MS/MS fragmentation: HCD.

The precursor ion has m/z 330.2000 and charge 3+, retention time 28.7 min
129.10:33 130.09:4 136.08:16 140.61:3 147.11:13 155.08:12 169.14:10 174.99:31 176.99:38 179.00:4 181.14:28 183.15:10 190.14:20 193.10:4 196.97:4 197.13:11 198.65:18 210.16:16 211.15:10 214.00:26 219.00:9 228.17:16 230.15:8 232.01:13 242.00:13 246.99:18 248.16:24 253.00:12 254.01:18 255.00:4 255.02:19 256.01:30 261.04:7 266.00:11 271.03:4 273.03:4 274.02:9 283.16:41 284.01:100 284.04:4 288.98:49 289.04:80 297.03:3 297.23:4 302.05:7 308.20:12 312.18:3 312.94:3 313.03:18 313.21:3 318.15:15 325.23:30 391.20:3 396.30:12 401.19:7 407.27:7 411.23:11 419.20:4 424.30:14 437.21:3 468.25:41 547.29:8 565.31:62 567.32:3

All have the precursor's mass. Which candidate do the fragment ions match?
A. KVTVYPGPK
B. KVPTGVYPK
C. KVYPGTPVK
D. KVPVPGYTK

Answer: D, KVPVPGYTK. Matched fragment ions of the b and y series: 2 for A, 3 for B, 2 for C and 9 for D.

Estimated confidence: 90%
Peak identities: y1-H2O 129.10, y1-NH3 130.09, imm Y 136.08, y1 147.11, b2-H2O 210.16, b2-NH3 211.15, b2 228.17, y2-H2O 230.15, y2 248.16, y5^2 283.16, a3 297.23, b3-NH3 308.20, internal PGY 318.15, b3 325.23, a4 396.30, b4-NH3 407.27, y3 411.23, internal PGYT 419.20, b4 424.30, y4 468.25, y5-H2O 547.29, y5 565.31